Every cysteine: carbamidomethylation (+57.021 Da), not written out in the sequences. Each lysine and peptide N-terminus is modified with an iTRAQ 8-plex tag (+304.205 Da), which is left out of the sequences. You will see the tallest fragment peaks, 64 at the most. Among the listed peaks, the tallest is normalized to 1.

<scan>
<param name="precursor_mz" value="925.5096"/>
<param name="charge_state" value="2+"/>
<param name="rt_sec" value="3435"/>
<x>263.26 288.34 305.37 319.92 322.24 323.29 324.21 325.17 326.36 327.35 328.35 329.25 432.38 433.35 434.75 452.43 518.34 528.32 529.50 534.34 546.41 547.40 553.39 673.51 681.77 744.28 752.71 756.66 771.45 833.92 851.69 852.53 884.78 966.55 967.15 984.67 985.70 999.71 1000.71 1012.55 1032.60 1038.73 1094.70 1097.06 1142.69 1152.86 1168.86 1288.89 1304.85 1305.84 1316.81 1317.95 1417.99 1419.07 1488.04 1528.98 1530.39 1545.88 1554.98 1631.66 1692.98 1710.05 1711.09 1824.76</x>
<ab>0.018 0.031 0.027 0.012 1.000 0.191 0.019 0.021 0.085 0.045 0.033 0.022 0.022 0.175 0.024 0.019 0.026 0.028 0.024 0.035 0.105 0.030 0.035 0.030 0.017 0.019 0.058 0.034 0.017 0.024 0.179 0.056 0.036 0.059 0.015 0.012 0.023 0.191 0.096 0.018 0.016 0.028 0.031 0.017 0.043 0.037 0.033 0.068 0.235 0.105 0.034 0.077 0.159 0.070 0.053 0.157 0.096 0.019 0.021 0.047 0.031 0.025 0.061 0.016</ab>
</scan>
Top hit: QIPLQDVAFPDFR
Confidence in the match: 0.99
Theoretical neutral mass: 1849.0041 Da; Intensity explained: 68%; Backbone bonds with an ion: 7 of 12; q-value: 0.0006; Measured neutral mass: 1849.005 Da; Stretches of unproven order: P3-L4, V7-F9, P10-D11, F12-R13
Peak annotations: y(2)-NH3 (305.37); y(2) (322.24); b(1) (433.35); a(2) (518.34); b(2)-H2O (528.32); y(4) (534.34); b(2) (546.41); b(2) iso1 (547.40); b(4) (756.66); y(7) (851.69); y(7) iso1 (852.53); b(5) (884.78); y(8) (966.55); b(6) (999.71); b(6) iso1 (1000.71); y(9) (1094.70); b(8)-NH3 (1152.86); a(9) (1288.89); y(11) (1304.85); y(11) iso1 (1305.84); b(9) (1316.81); y(12) (1417.99); y(12) iso1 (1419.07); b(11) (1528.98)

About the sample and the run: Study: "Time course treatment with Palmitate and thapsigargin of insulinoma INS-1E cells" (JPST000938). The sample was prepared from Rattus rattus. Sample conditions: material: INS-1E insulinoma cells; strain: INS-1E. Digest: trypsin. Note that the data were acquired on LTQ Orbitrap Velos with CID fragmentation. The fragment scans are low resolution (about ±0.5 m/z).